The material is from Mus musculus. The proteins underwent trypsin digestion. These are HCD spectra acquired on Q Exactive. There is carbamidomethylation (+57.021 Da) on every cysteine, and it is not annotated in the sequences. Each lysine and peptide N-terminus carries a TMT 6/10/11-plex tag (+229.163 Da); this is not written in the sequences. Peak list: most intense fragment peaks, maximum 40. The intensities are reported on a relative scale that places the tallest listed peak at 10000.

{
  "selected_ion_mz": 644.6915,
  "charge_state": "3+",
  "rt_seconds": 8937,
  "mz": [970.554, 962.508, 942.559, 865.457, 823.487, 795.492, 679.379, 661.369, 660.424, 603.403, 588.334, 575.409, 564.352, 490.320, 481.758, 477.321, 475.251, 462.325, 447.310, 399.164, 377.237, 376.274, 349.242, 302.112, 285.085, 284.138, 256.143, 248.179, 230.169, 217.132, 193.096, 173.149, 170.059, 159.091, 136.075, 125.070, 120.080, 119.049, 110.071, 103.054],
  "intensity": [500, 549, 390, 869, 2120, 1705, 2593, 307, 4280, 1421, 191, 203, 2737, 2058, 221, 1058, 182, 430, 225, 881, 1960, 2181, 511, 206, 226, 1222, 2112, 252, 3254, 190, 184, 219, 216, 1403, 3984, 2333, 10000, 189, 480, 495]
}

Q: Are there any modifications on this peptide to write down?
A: Nope.

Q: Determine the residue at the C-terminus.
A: Lysine, written K.

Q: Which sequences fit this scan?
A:
1. FLLGYFPWDSTK 99%

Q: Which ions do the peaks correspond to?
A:
y(1)	376.274
y(2)	477.321
y(3)	564.352
y(4)	679.379
y(5)	865.457
y(6)	962.508
y(6)²⁺	481.758
b(1)	377.237
b(2)	490.320
b(3)	603.403
b(4)	660.424
b(5)	823.487
b(6)	970.554
y(4)-H2O	661.369
a(1)	349.242
a(2)	462.325
a(3)	575.409
a(5)	795.492
a(6)	942.559
int(PW-CO)	256.143
int(PW)	284.138
int(WD)	302.112
int(PWD)	399.164
immonium F	120.080
immonium Y	136.075
immonium W	159.091
intact tag	230.169